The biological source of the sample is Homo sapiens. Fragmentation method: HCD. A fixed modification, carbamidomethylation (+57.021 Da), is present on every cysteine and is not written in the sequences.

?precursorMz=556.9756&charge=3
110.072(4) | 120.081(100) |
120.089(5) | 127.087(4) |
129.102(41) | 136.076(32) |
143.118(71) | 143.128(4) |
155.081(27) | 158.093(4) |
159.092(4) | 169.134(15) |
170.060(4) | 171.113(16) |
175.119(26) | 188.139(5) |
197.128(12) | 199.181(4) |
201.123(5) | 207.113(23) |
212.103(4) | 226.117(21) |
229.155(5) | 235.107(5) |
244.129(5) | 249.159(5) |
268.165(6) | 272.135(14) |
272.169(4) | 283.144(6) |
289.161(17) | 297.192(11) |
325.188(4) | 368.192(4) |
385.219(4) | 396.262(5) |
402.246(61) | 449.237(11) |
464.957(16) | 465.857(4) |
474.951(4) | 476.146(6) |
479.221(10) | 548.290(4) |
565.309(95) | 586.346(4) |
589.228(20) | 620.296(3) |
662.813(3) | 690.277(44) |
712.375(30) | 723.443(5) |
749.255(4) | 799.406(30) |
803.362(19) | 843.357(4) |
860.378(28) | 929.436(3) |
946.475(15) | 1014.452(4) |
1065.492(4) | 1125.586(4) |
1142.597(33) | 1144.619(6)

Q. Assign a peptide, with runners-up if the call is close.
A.
  GLLDKPVFSFYLNR	high

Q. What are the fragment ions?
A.
F immonium: 120.081
Y immonium: 136.076
a2: 143.118
y1-17: 158.093
int PV-28: 169.134
b2: 171.113
y1: 175.119
int PV: 197.128
int FS-28: 207.113
int FS: 235.107
int DK: 244.129
y2-17: 272.135
y2: 289.161
y3-17: 385.219
y3: 402.246
y4: 565.309
y5: 712.375
b7: 723.443
y6: 799.406
y7: 946.475
y9-17: 1125.586
y9: 1142.597

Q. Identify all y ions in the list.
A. y1, y2, y3, y4, y5, y6, y7 and y9.

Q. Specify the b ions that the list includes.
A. b2 and b7.

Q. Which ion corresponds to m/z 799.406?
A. The ion y6 gives the peak at m/z 799.406; it corresponds to the last 6 residues (SFYLNR), charge 1+.